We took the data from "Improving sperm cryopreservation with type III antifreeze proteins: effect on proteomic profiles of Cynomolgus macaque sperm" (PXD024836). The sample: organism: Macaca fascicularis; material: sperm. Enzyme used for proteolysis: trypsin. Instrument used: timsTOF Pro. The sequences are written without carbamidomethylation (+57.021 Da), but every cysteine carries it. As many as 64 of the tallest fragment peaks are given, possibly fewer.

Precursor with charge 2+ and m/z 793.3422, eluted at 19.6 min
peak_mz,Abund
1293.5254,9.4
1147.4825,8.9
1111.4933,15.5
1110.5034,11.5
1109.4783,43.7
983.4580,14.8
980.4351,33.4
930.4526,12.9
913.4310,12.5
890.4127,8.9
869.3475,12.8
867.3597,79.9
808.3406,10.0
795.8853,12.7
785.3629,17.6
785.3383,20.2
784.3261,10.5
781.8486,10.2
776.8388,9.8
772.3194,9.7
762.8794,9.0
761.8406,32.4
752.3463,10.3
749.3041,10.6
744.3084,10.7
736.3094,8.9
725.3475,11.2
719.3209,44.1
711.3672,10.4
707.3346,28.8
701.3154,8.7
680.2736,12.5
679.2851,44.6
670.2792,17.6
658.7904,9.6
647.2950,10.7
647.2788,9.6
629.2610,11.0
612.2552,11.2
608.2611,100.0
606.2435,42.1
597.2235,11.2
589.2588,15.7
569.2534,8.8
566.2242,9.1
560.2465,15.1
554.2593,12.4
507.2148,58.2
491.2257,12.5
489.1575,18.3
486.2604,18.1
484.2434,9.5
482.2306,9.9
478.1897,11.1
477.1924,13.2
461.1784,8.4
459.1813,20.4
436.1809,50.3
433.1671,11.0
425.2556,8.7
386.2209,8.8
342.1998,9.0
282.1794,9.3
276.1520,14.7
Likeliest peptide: VETM[Oxidation]ELCVTACEK
Match probability: 99%
Other contenders: none found
Modified residues: oxidation on M4; Theoretical neutral mass: 1584.6834 Da; Precursor mass error: -8.5 ppm; Cleavages seen: 9 of 12
Assignments: 608.2611 = y5 | 867.3597 = y7 | 507.2148 = y4 | 436.1809 = y3 | 679.2851 = y11(2+) | 719.3209 = b6 | 1109.4783 = y9 | 606.2435 = b5 | 980.4351 = y8 | 707.3346 = y6 | 459.1813 = b4-H2O | 670.2792 = y11-H2O(2+) | 276.1520 = y2 | 477.1924 = b4 | 784.3261 = precursor-H2O(2+) | 701.3154 = b6-H2O